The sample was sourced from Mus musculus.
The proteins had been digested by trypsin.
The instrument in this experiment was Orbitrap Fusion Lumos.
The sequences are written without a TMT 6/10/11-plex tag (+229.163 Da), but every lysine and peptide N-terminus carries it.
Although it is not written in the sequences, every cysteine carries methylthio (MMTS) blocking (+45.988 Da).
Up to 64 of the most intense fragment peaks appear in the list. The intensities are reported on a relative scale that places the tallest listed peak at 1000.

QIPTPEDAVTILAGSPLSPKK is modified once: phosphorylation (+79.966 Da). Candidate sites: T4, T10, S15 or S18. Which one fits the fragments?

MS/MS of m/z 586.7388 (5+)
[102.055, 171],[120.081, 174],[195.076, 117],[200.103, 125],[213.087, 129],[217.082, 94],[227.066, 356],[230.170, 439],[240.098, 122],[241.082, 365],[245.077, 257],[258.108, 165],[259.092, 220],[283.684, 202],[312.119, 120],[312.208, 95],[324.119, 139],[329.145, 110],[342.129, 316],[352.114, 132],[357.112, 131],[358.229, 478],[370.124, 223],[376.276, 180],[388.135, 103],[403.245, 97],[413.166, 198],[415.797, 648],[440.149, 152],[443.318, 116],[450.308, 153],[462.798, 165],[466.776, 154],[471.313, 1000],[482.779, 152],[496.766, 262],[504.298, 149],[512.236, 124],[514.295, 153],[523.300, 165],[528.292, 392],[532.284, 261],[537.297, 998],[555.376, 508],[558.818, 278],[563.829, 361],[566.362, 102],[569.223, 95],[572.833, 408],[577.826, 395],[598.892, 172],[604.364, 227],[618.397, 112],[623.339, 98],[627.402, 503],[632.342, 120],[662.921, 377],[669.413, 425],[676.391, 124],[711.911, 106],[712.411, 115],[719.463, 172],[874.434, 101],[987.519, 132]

The observation of y6³⁺ at 403.245 and y6²⁺ at 604.364 is consistent with S18 and inconsistent with S15. Judged by y6²⁺ at 604.364, y8²⁺ at 676.391 and y9²⁺ at 711.911, the fit is to S18 and not to T10. There is a fit between y6²⁺ at 604.364, b4 at 669.413 and y8²⁺ at 676.391 and S18, and none between y6²⁺ at 604.364, b4 at 669.413 and y8²⁺ at 676.391 and T4. The residue carrying it is S18: QIPTPEDAVTILAGSPLS[Phospho]PKK.

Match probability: 0.99
Labelled peaks: 376.276 (y1) | 415.797 (y3²⁺) | 604.364 (y6²⁺) | 403.245 (y6³⁺) | 676.391 (y8²⁺) | 711.911 (y9²⁺) | 358.229 (b1) | 471.313 (b2) | 669.413 (b4) | 450.308 (y4-H3PO4²⁺) | 555.376 (y6-H3PO4²⁺) | 598.892 (y7-H3PO4²⁺) | 627.402 (y8-H3PO4²⁺) | 662.921 (y9-H3PO4²⁺) | 719.463 (y10-H3PO4²⁺) | 443.318 (a2) | 324.119 (int PED-H2O) | 342.129 (int PED) | 413.166 (int PEDA) | 512.236 (int PEDAV) | 102.055 (imm E) | 230.170 (whole tag) | 712.411 (y9²⁺ iso1)